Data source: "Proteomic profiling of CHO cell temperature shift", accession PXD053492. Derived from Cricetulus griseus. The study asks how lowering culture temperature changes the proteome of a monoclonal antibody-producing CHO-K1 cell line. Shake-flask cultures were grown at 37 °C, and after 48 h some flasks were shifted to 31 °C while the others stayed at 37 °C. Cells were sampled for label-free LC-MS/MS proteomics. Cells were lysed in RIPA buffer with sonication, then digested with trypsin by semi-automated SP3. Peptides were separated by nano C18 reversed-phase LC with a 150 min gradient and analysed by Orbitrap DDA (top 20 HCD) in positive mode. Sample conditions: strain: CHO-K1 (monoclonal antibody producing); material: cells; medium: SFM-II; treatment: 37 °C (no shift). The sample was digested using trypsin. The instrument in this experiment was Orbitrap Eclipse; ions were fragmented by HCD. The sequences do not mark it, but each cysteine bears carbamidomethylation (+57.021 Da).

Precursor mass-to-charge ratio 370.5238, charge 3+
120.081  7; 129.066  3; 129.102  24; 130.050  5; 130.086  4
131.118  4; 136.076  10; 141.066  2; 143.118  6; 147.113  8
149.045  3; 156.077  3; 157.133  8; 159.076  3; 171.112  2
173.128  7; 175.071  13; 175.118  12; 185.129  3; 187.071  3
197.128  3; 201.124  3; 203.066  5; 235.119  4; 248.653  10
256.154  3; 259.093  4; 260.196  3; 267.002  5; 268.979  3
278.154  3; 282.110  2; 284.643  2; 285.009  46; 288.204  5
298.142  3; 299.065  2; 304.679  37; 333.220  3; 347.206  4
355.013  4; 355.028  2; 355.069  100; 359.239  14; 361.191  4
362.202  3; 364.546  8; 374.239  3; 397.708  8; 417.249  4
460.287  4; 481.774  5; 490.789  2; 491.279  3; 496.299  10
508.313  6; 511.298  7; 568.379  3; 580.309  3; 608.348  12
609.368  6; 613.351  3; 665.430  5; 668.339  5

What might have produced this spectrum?
DSIADPHNLK 99%

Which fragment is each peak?
y1-H2O = 129.102, y1-NH3 = 130.086, y1 = 147.113, a2 = 175.071, b2 = 203.066, y4(2+) = 256.154, y2 = 260.196, b3-H2O = 298.142, y5(2+) = 304.679, y3 = 374.239, y7(2+) = 397.708, y4 = 511.298, y5 = 608.348

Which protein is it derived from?
Oxaloacetate tautomerase FAHD2A, mitochondrial (I79_003478, G3H030), residues 199 to 208.

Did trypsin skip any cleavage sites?
No, none.

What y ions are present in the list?
y1, y2, y3, y4, y5 and y7.